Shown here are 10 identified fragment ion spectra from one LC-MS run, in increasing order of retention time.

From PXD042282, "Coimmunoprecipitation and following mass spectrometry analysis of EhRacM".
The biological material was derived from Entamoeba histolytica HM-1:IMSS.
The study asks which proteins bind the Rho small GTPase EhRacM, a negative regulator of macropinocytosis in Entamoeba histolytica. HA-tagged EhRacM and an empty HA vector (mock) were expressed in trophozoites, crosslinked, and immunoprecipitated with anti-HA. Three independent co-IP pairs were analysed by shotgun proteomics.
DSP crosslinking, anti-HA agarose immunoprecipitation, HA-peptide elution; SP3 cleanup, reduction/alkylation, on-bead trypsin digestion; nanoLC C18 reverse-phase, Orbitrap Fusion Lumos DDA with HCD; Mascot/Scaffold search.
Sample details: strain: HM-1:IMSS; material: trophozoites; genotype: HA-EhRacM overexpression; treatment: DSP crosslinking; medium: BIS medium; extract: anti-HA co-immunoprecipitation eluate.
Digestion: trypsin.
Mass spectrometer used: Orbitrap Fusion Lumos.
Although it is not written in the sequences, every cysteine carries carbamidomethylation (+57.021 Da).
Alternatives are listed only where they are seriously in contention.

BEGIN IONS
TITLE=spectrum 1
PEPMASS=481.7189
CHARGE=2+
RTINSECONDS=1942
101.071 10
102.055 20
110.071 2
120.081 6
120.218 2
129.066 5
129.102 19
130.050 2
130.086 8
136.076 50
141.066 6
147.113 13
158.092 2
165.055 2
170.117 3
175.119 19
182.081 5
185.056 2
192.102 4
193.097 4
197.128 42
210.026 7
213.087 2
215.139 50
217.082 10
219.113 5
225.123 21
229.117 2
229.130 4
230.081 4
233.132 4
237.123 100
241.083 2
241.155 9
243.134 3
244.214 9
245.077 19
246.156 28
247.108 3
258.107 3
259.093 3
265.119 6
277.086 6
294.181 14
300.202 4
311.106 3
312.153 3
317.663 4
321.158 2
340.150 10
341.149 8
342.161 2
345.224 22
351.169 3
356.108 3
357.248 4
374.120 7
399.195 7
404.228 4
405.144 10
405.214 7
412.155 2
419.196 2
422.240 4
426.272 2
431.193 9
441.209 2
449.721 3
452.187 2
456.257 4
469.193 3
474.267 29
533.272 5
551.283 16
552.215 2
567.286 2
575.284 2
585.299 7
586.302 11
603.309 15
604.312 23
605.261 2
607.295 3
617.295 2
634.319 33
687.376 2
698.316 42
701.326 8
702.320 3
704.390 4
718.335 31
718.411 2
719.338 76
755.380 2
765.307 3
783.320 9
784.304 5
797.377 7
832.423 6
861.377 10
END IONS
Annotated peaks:
* 101.071 = Imm-Q
* 102.055 = Imm-E
* 120.081 = Imm-F
* 129.102 = y1-H2O
* 130.086 = y1-NH3
* 136.076 = Imm-Y
* 147.113 = y1
* 237.123 = a2
* 247.108 = b2-H2O
* 265.119 = b2
* 294.181 = y2
* 341.149 = y5-NH3^2
* 399.195 = y6-CH4SO^2
* 404.228 = y3-H2O
* 405.144 = internal M(ox)EQ
* 405.214 = y3-NH3
* 412.155 = b3
* 422.240 = y3
* 431.193 = y6^2
* 449.721 = precursor-CH4SO^2
* 533.272 = y4-H2O
* 551.283 = y4
* 552.215 = internal M(ox)EQF
* 634.319 = y5-CH4SO
* 698.316 = y5
* 797.377 = y6-CH4SO
* 861.377 = y6
Peptide candidates:
1) TYM(ox)EQFK, probability 99%
Modified residues: oxidation on M3; Calculated mass: 961.4215 Da; Explained intensity: 40%; Order not shown by the fragments: none
Likely co-fragmented peptide: ELDEEVAR, 2+, precursor 480.74. Ions: y1 175.119, b2 243.134, y2 246.156, y3 345.224, y4 474.267, y5 603.309, y6 718.335

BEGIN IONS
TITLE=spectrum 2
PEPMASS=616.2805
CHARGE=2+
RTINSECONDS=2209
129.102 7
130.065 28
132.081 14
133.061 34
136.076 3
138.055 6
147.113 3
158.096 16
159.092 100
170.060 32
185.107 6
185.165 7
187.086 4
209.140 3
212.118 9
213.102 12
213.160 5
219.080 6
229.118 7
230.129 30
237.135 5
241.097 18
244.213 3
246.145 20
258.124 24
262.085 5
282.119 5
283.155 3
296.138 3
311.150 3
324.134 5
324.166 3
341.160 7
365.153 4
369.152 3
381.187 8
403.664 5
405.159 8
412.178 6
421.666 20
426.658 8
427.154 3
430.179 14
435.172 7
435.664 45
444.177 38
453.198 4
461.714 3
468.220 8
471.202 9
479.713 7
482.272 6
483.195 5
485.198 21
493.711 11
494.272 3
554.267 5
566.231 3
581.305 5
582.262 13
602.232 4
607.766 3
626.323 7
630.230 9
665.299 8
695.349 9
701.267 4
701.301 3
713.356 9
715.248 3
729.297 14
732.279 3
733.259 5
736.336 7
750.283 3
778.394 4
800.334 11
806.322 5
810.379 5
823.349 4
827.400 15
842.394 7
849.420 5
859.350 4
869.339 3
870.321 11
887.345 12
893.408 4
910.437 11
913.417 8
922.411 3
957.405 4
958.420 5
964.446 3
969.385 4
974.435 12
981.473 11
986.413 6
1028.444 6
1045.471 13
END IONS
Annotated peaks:
* 133.061 = y1
* 159.092 = Imm-W
* 185.165 = internal VI-CO
* 209.140 = internal HV-CO
* 213.160 = internal VI
* 219.080 = internal AM(ox)
* 229.118 = y2-NH3
* 230.129 = a2
* 237.135 = internal HV
* 246.145 = y2
* 258.124 = b2
* 262.085 = internal M(ox)N
* 282.119 = internal GSH
* 324.166 = internal SHV
* 341.160 = b3-CH4SO
* 369.152 = internal SGSH
* 381.187 = internal GSHV
* 405.159 = b3
* 435.172 = b8-H2O^2
* 435.664 = b8-NH3^2
* 444.177 = b8^2
* 482.272 = y4
* 485.198 = b9-NH3^2
* 493.711 = b9^2
* 607.766 = precursor-NH3^2
* 626.323 = y6
* 695.349 = y7-H2O
* 713.356 = y7
* 732.279 = b7-H2O
* 733.259 = b7-NH3
* 750.283 = b7
* 810.379 = y8-NH3
* 823.349 = b8-CH4SO
* 827.400 = y8
* 859.350 = a8
* 869.339 = b8-H2O
* 870.321 = b8-NH3
* 887.345 = b8
* 910.437 = y9-CH4SO
* 922.411 = b9-CH4SO
* 957.405 = y9-NH3
* 958.420 = a9
* 969.385 = b9-NH3
* 974.435 = y9
* 981.473 = y10-CH4SO
* 986.413 = b9
* 1028.444 = y10-NH3
* 1045.471 = y10
Peptide candidates:
1) WAM(ox)NSGSHVIN, probability 99%
Modified residues: oxidation on M3; Calculated mass: 1230.5452 Da; Explained intensity: 59%; Order not shown by the fragments: G6-S7

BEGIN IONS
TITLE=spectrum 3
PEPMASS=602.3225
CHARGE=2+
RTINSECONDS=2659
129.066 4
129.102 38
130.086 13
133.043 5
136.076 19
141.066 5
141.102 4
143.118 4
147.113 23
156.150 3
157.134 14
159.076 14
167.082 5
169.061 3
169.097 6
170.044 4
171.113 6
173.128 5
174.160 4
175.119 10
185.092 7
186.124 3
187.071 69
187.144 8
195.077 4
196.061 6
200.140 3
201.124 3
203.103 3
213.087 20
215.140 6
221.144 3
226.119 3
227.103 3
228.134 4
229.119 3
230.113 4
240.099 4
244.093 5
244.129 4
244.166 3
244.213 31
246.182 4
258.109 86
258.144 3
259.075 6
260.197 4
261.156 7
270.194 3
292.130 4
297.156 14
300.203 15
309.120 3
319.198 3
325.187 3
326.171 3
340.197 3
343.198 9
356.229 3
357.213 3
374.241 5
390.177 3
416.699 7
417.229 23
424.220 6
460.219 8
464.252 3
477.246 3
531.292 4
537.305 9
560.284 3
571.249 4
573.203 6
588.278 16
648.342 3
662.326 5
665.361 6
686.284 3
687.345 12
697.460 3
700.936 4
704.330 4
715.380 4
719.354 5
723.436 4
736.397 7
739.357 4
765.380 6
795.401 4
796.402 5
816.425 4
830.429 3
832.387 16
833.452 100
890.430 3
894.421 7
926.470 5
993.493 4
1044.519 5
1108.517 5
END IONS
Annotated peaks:
* 129.102 = y1-H2O
* 130.086 = y1-NH3
* 136.076 = Imm-Y
* 141.102 = internal PA-CO
* 147.113 = y1
* 159.076 = a2
* 169.061 = b2-H2O
* 169.097 = internal PA
* 187.071 = b2
* 200.140 = internal QV-CO
* 228.134 = internal QV
* 230.113 = a3
* 240.099 = b3-H2O
* 246.182 = y2
* 258.109 = b3
* 292.130 = internal QY
* 297.156 = internal PAQ
* 356.229 = y3-H2O
* 357.213 = y3-NH3
* 374.241 = y3
* 417.229 = y7^2
* 460.219 = internal PAQY
* 537.305 = y4
* 588.278 = internal PAQYQ
* 665.361 = y5
* 687.345 = internal PAQYQV
* 736.397 = y6
* 816.425 = y7-NH3
* 833.452 = y7
Peptide candidates:
1) GEAIPAQYQVK, probability 99%
Modified residues: none; Calculated mass: 1202.6295 Da; Explained intensity: 57%; Order not shown by the fragments: G1-E2

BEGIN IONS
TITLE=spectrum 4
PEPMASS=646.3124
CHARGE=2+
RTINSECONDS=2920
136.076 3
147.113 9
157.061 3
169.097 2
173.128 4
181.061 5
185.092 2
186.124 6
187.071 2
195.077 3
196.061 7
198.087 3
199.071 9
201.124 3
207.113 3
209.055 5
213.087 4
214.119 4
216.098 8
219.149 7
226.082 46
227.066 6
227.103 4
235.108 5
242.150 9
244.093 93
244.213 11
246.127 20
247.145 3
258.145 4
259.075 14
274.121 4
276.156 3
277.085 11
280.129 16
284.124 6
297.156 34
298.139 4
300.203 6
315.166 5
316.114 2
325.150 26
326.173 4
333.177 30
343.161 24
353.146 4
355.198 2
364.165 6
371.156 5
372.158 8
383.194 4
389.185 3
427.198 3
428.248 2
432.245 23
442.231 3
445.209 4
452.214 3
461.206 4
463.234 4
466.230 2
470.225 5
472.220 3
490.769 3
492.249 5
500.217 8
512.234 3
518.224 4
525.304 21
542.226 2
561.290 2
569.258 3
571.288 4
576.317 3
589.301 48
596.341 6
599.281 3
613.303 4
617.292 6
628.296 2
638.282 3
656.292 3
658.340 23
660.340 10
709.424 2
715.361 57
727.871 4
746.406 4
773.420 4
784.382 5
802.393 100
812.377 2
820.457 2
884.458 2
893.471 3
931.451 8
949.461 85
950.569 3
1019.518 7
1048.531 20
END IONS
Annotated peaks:
* 147.113 = y1
* 186.124 = internal NV-CO
* 187.071 = internal GE
* 207.113 = internal FS-CO
* 214.119 = internal NV
* 216.098 = a2
* 219.149 = internal VF-CO
* 226.082 = b2-H2O
* 227.066 = b2-NH3
* 227.103 = internal PE
* 235.108 = internal FS
* 244.093 = b2
* 247.145 = internal VF
* 258.145 = y2-H2O
* 276.156 = y2
* 284.124 = internal GPE
* 315.166 = a3
* 325.150 = b3-H2O
* 326.173 = internal PEV
* 333.177 = y3
* 343.161 = b3
* 371.156 = internal SGPE
* 383.194 = internal GPEV
* 389.185 = internal FSGP
* 432.245 = y4
* 466.230 = y9-H2O^2
* 472.220 = b4-H2O
* 512.234 = internal PEVGE
* 561.290 = y5
* 658.340 = y6
* 715.361 = y7
* 784.382 = y8-H2O
* 802.393 = y8
* 931.451 = y9-H2O
* 949.461 = y9
* 1048.531 = y10
Peptide candidates:
1) ENVFSGPEVGEK, probability 99%
Modified residues: none; Calculated mass: 1290.6092 Da; Explained intensity: 61%; Order not shown by the fragments: E1-N2
Likely co-fragmented peptide: EM(ox)IQLAPPTM(ox)K, 2+, precursor 645.83. Ions: b2 277.085, y4 492.249, y5 589.301, y6 660.340, y7 773.420

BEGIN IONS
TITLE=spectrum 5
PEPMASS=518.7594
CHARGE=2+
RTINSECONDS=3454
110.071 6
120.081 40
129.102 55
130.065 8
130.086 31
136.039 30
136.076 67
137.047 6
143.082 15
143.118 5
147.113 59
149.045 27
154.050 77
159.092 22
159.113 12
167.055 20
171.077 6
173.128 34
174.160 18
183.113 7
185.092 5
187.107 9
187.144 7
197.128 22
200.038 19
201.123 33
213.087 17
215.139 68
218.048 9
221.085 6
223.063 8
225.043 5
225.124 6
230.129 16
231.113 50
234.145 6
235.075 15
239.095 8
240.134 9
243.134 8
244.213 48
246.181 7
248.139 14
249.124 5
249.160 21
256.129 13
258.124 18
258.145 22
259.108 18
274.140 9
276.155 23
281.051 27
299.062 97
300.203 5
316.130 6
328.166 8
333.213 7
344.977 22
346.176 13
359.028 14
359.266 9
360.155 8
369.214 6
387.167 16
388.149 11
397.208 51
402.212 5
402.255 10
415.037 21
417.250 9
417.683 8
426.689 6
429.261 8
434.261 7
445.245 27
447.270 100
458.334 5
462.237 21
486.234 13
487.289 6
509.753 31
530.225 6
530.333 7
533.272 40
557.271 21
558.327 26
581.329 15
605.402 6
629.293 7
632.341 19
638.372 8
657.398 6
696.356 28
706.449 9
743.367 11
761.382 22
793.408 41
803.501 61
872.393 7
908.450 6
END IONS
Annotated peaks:
* 120.081 = Imm-F
* 129.102 = y1-H2O
* 130.086 = y1-NH3
* 147.113 = y1
* 159.092 = Imm-W
* 248.139 = a2
* 258.124 = b2-H2O
* 258.145 = y2-H2O
* 259.108 = b2-NH3
* 276.155 = y2
* 387.167 = b3-H2O
* 388.149 = b3-NH3
* 462.237 = y3
* 486.234 = b4-H2O
* 509.753 = precursor-H2O^2
* 533.272 = y4
* 557.271 = b5-H2O
* 632.341 = y5
* 743.367 = y6-H2O
* 761.382 = y6
* 872.393 = b7-H2O
* 908.450 = y7
Peptide candidates:
1) QFEVAWEK, probability 99%
Modified residues: none; Calculated mass: 1035.5025 Da; Explained intensity: 26%; Order not shown by the fragments: none
Likely co-fragmented peptide: SM(ox)PTFVLVK, 2+, precursor 519.29. Ions: b2 235.075, y2 246.181, y3 359.266, y4 458.334, y5 605.402, y6 706.449, y7 803.501

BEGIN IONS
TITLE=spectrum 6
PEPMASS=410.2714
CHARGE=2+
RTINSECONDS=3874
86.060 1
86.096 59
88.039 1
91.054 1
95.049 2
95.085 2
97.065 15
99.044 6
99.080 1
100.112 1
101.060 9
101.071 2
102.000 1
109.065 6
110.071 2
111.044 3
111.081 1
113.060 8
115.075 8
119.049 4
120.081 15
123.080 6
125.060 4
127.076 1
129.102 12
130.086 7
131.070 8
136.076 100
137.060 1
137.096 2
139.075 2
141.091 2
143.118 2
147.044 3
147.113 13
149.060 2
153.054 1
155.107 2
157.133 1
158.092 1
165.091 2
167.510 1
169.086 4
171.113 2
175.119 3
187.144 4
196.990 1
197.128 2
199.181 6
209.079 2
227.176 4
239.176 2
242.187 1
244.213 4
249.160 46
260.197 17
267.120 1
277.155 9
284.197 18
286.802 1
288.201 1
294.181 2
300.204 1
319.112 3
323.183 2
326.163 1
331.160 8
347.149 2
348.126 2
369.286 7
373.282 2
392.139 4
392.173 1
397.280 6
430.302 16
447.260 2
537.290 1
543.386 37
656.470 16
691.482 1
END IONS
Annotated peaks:
* 86.096 = Imm-L/I
* 129.102 = y1-H2O
* 130.086 = y1-NH3
* 136.076 = Imm-Y
* 143.118 = internal IG-CO
* 147.113 = y1
* 171.113 = internal IG
* 199.181 = internal LI-CO
* 227.176 = internal LI
* 242.187 = y2-H2O
* 249.160 = a2
* 260.197 = y2
* 277.155 = b2
* 284.197 = internal LIG
* 373.282 = y3
* 397.280 = internal LIGI
* 430.302 = y4
* 447.260 = b4
* 543.386 = y5
* 656.470 = y6
Peptide candidates:
1) YLIGIIK, probability 99%
Modified residues: none; Calculated mass: 818.5266 Da; Explained intensity: 66%; Order not shown by the fragments: none

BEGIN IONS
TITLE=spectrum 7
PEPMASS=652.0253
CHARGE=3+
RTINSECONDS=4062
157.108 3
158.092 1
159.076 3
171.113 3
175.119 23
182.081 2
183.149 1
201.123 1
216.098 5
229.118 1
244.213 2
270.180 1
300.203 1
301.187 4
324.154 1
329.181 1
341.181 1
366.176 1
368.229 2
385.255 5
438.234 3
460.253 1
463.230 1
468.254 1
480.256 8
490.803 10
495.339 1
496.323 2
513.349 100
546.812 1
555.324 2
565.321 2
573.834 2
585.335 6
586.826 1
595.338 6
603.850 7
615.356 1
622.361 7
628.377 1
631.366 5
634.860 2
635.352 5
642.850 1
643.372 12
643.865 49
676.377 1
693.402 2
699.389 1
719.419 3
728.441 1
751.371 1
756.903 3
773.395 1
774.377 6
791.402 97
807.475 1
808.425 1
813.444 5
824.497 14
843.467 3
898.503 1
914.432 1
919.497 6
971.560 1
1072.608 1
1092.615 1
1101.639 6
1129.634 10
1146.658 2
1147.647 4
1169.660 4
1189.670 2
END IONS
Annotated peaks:
* 157.108 = y1-H2O
* 158.092 = y1-NH3
* 159.076 = b2
* 175.119 = y1
* 216.098 = b3
* 301.187 = a4
* 329.181 = b4
* 585.335 = y10^2
* 615.356 = y5
* 642.850 = y11^2
* 699.389 = y12^2
* 728.441 = y6
* 756.903 = y13^2
* 813.444 = y14^2
* 843.467 = y7
* 898.503 = y16^2
* 971.560 = y8
* 1072.608 = y9
* 1169.660 = y10
Peptide candidates:
1) TGGIIDLDPTKDINVVQR, probability 90%
Modified residues: none; Calculated mass: 1953.0531 Da; Explained intensity: 15%; Order not shown by the fragments: T1-G2, N14-Q17

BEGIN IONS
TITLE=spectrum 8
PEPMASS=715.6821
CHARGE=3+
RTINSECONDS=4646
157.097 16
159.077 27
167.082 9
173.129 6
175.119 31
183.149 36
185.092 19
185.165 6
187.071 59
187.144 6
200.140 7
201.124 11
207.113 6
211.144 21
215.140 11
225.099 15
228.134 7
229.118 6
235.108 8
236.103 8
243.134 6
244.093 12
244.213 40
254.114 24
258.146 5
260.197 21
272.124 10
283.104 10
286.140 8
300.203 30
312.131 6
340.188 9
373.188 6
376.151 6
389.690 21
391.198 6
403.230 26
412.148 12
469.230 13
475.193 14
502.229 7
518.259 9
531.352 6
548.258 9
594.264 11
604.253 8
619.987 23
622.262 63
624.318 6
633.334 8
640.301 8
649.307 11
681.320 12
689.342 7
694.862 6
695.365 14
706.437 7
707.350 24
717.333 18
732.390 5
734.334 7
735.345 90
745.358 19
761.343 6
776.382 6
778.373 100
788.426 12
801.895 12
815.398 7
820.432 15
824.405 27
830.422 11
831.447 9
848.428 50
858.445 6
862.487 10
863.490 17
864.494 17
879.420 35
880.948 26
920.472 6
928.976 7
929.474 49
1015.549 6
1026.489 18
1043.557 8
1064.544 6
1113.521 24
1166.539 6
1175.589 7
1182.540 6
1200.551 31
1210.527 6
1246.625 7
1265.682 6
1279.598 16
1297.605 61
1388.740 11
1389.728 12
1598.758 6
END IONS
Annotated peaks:
* 157.097 = internal PS-CO
* 167.082 = internal PS-H2O
* 175.119 = y1
* 183.149 = internal IP-CO
* 185.092 = internal PS
* 201.124 = internal DI-CO
* 207.113 = internal SF-CO
* 211.144 = internal IP
* 225.099 = b2
* 229.118 = internal DI
* 235.108 = internal SF
* 254.114 = internal PSS-H2O
* 272.124 = internal PSS
* 312.131 = b3
* 376.151 = internal PYD
* 389.690 = y6^2
* 403.230 = y3
* 475.193 = b4
* 518.259 = y4
* 548.258 = y9-H2O^2
* 594.264 = a5
* 604.253 = b5-H2O
* 622.262 = b5
* 640.301 = y11-H2O^2
* 649.307 = y11^2
* 681.320 = y5
* 707.350 = a6
* 717.333 = b6-H2O
* 735.345 = b6
* 761.343 = y6-NH3
* 778.373 = y6
* 820.432 = a7
* 830.422 = b7-H2O
* 848.428 = b7
* 879.420 = y7
* 1026.489 = y8
* 1113.521 = y9
* 1182.540 = y10-H2O
* 1200.551 = y10
* 1279.598 = y11-H2O
* 1297.605 = y11
Peptide candidates:
1) HSSYFIIPSSFTPYDIDR, probability 99%
Modified residues: none; Calculated mass: 2144.0215 Da; Explained intensity: 56%; Order not shown by the fragments: H1-S2, I16-D17

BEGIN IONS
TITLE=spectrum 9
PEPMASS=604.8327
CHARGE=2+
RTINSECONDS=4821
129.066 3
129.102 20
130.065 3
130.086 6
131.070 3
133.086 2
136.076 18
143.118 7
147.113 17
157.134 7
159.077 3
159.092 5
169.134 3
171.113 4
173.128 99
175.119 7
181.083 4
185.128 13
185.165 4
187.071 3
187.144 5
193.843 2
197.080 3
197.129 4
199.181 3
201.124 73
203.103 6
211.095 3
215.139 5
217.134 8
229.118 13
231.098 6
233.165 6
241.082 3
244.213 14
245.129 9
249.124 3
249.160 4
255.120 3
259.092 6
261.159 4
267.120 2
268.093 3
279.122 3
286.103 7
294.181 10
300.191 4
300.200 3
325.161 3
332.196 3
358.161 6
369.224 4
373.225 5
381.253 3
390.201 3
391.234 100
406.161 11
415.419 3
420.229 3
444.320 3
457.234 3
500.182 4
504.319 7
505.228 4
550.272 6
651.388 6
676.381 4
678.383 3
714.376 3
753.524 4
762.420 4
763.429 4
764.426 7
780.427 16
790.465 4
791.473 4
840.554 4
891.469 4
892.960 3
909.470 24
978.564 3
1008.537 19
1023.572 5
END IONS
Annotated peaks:
* 129.102 = y1-H2O
* 130.086 = y1-NH3
* 147.113 = y1
* 173.128 = a2
* 201.124 = b2
* 217.134 = internal PF-CO
* 229.118 = internal VE
* 231.098 = internal EE-CO
* 233.165 = internal FI-CO
* 241.082 = internal EE-H2O
* 245.129 = internal PF
* 259.092 = internal EE
* 261.159 = internal FI
* 294.181 = y2
* 300.191 = b3
* 358.161 = internal VEE
* 373.225 = y3-H2O
* 390.201 = internal EFI
* 391.234 = y3
* 406.161 = internal EEF
* 504.319 = y4
* 505.228 = internal VEEF
* 651.388 = y5
* 762.420 = y6-H2O
* 780.427 = y6
* 891.469 = y7-H2O
* 909.470 = y7
* 1008.537 = y8
Peptide candidates:
1) SLVEEFIPFK, probability 99%
Modified residues: none; Calculated mass: 1207.6489 Da; Explained intensity: 67%; Order not shown by the fragments: S1-L2

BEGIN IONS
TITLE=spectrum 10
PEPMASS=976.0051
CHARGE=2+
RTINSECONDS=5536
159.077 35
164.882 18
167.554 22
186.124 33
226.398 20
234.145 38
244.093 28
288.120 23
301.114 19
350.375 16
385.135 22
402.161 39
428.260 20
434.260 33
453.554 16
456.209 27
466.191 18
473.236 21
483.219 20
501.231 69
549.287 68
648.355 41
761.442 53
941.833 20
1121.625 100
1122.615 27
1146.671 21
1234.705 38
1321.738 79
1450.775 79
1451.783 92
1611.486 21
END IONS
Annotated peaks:
* 159.077 = b2
* 234.145 = y2
* 244.093 = internal EN
* 288.120 = b3
* 301.114 = internal GEN
* 385.135 = b4-NH3
* 402.161 = b4
* 434.260 = y4
* 473.236 = a5
* 483.219 = b5-H2O
* 501.231 = b5
* 549.287 = y5
* 648.355 = y6
* 761.442 = y7
* 1121.625 = y10
* 1234.705 = y11
* 1321.738 = y12
* 1450.775 = y13
* 1451.783 = y13 isotope
Peptide candidates:
1) TGENVESIFNVLVDSISK, probability 99%
Modified residues: none; Calculated mass: 1949.9946 Da; Explained intensity: 76%; Order not shown by the fragments: T1-G2, F9-V11, S15-I16, S17-K18